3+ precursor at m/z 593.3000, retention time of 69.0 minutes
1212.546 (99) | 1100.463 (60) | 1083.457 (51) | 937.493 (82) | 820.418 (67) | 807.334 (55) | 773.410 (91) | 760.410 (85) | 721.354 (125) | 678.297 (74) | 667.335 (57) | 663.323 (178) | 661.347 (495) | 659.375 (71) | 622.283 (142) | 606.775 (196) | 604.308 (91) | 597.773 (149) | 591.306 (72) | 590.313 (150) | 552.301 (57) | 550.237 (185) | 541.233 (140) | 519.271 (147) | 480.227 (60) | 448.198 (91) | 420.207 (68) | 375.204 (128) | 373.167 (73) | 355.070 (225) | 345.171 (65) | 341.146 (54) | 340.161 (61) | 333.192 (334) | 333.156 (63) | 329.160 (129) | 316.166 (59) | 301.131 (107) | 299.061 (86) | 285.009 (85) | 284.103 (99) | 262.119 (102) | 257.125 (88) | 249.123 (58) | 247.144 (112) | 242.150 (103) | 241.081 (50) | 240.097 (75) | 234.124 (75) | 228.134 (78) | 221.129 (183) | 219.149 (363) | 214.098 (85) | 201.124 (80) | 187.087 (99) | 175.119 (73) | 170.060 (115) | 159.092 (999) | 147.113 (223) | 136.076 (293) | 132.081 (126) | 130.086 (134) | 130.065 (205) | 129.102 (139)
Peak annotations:
  147.113 y1 +K
  333.192 y2 +W
  519.271 y3 +W
  590.313 y4 +A
  661.347 y5 +A
  760.410 y6 +V
  247.144 b2 +FV
  375.204 b3 +Q
  604.308 b5 +QT
  129.102 y1-H2O
  130.086 y1-NH3
  316.166 y2-NH3
  219.149 a2
  242.150 internal VAA
  329.160 internal AAW
  159.092 imm W
Matches:
* FVQQTWNNVAAWWK [near certain, 99%]
Theoretical neutral mass: 1776.8736 Da
Precursor error: +2.6 ppm
Explained intensity: 43%
Bonds covered: 9 of 13
Neutral mass: 1776.878 Da
Order not fixed by the main ion series: F1-V2, Q4-T5, W6-N8

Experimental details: The proteins had been digested by trypsin. Fragmentation method: HCD.